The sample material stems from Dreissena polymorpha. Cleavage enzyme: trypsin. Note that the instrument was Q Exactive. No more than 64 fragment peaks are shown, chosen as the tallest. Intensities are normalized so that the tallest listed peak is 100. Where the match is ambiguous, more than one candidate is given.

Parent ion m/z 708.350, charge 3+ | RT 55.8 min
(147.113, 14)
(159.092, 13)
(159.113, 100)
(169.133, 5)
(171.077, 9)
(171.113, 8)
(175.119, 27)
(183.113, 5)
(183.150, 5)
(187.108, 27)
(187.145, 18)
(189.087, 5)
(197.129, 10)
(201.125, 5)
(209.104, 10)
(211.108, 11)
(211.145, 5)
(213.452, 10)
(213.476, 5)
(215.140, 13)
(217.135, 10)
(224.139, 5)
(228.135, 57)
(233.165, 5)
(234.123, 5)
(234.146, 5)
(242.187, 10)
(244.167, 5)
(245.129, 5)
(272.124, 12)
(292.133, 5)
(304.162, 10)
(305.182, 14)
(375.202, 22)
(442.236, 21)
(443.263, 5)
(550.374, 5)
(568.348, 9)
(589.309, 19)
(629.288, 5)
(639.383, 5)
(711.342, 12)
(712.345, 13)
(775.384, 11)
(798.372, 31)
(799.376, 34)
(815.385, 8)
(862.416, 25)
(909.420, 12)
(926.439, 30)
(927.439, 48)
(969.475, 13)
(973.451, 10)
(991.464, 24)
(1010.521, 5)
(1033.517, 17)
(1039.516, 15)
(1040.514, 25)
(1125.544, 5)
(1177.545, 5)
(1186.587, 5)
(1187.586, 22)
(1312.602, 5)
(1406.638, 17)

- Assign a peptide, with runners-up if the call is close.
  SVTSTLKSDNVESWFHASK (prob. 99%)

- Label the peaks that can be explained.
  147.11 y1 | 234.15 y2 | 305.18 y3 | 442.24 y4 | 775.38 y6 | 862.42 y7 | 991.46 y8 | 1406.64 y12 | 187.11 b2 | 589.31 b6 | 1033.52 b10 | 973.45 y8-H2O | 1186.59 y10-H2O | 159.11 a2 | 159.09 imm(W)

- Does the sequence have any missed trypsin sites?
  After K7; 1 in total.

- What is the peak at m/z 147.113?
  The m/z 147.113 peak is y1, meaning the last residue (K), charge 1+.

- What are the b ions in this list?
  b2, b6 and b10.

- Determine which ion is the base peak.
  The identity of the m/z 159.113 peak is a2: the first 2 residues (SV), charge 1+, minus CO.